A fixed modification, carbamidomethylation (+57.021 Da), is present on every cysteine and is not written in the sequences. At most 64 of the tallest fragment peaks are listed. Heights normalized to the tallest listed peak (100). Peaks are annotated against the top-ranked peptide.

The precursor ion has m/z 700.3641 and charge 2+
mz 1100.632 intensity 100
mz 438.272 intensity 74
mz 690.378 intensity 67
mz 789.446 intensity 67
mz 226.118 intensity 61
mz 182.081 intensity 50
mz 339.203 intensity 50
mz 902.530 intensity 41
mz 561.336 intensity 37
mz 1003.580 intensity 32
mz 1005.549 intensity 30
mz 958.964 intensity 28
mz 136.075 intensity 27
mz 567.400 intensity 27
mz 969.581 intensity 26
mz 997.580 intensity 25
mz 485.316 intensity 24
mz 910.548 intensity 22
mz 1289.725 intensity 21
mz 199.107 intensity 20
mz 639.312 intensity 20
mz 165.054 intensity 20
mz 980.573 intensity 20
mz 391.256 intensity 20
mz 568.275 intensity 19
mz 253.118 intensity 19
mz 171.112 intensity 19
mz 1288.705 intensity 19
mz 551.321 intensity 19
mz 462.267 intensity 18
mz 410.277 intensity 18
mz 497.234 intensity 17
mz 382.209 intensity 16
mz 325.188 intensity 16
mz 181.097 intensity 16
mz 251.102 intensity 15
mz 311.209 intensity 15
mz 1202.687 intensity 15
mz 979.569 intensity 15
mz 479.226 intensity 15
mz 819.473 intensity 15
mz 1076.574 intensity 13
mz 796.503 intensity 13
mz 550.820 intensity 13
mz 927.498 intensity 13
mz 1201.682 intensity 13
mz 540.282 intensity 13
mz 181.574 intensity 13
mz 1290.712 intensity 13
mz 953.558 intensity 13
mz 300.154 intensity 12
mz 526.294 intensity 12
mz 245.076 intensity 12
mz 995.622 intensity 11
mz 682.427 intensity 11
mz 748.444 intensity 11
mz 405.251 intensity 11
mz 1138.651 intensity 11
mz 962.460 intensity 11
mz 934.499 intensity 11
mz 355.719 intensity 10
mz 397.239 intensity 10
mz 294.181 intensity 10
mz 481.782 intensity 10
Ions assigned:
  182.081 y1 +Y
  253.118 y2 +A
  962.460 y11
  226.118 b3 +PGA
  339.203 b4 +L
  438.272 b5 +V
  819.473 b10
  934.499 b11 +D
  1076.574 b13 +AA
  311.209 a4
  410.277 a5
  382.209 int PGGVA
  497.234 int PGGVAD
  136.075 immonium Y
Peptide matches:
- PGALVPGGVADAAAAY, 99%
Mods: none | Molecular formula: C63H98N16O20 | Calculated mass: 1398.7143 Da | Error: -0.5 ppm | Intensity explained: 27% | Cleavages seen: 8 of 15 | Source protein: Elastin (ELN, P15502) | Taxon: Homo sapiens | Order not shown by the fragments: P1-A3, P6-A10

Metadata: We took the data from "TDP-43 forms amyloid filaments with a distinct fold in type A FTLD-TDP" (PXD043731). Sample organism: Homo sapiens. Proteins were proteolysed with chymotrypsin. The fragmentation method was HCD, and the measurements were made on Orbitrap Eclipse.